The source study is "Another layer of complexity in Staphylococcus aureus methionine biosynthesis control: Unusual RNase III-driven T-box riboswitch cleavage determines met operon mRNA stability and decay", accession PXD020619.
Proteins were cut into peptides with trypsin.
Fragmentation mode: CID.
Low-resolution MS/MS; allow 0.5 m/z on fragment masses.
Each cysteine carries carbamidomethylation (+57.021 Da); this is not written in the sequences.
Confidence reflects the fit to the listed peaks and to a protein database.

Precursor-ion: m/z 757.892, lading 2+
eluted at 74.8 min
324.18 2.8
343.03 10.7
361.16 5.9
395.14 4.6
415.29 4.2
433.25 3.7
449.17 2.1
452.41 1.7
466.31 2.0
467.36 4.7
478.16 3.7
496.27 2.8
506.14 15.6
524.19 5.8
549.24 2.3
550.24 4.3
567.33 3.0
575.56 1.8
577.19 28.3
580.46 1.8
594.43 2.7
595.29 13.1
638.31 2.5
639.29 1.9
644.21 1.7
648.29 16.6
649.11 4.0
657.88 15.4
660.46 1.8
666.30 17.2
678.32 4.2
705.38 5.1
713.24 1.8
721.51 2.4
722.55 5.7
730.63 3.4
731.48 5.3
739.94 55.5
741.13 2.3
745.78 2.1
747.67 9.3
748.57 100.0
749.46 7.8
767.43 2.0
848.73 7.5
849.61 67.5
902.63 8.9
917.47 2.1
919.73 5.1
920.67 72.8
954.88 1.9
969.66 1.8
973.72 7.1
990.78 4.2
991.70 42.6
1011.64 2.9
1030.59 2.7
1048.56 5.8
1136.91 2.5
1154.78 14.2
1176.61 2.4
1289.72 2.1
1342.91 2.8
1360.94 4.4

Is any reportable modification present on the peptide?
Yes; a heavy SILAC label on K14.

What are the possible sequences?
EACYAATPAIQLAK(+8.01)
Certainty: 0.99

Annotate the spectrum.
b3-H2O at 343.03 | b3 at 361.16 | y4 at 467.36 | a4 at 496.27 | b4-H2O at 506.14 | b4 at 524.19 | a5 at 567.33 | b5-H2O at 577.19 | y5 at 580.46 | b5 at 595.29 | a6 at 638.31 | b6-H2O at 648.29 | b6-H2O iso1 at 649.11 | y12^2 at 657.88 | b6 at 666.30 | y7-H2O at 730.63 | y7-NH3 at 731.48 | y7 at 748.57 | b7 at 767.43 | y8 at 849.61 | y9-H2O at 902.63 | b9-H2O at 917.47 | y9 at 920.67 | y10-H2O at 973.72 | y10 at 991.70 | b10-H2O at 1030.59 | b10 at 1048.56 | y11 at 1154.78 | b11 at 1176.61 | b12 at 1289.72

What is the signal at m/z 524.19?
m/z 524.19, ion b4, the first 4 residues (EACY), charge 1+.

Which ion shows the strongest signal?
m/z 748.57: y7, the last 7 residues (PAIQLAK), charge 1+.